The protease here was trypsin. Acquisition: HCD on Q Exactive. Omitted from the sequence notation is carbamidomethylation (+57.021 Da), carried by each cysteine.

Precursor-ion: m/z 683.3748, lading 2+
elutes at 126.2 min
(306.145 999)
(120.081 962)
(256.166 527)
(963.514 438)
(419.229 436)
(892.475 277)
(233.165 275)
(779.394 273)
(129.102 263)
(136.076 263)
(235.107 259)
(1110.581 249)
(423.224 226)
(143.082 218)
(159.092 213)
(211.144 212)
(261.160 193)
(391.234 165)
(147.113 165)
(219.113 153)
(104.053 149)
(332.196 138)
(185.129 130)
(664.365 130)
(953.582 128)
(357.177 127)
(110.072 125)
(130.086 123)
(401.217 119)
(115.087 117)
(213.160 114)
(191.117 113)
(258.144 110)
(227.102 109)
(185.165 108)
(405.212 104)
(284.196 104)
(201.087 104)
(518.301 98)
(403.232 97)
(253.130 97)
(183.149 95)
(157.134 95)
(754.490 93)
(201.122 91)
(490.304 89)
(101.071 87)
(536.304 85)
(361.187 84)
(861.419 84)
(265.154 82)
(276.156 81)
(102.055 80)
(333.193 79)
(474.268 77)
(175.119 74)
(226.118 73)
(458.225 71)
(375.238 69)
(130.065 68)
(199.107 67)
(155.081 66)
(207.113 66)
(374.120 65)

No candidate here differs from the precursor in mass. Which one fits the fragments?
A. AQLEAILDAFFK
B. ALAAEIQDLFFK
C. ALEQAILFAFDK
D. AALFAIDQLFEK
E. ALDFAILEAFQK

Option: D; peptide: AALFAIDQLFEK.

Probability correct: 99%
Interpreted peaks: 101.071 -> imm(Q) | 102.055 -> imm(E) | 115.087 -> a2 | 120.081 -> imm(F) | 129.102 -> y1-H2O | 130.086 -> y1-NH3 | 143.082 -> b2 | 147.113 -> y1 | 256.166 -> b3 | 258.144 -> y2-H2O | 276.156 -> y2 | 332.196 -> internal-ALF | 357.177 -> internal-IDQ | 375.238 -> a4 | 403.232 -> b4 | 405.212 -> y3-H2O | 423.224 -> y3 | 474.268 -> b5 | 518.301 -> y4-H2O | 536.304 -> y4 | 664.365 -> y5 | 779.394 -> y6 | 892.475 -> y7 | 963.514 -> y8 | 1110.581 -> y9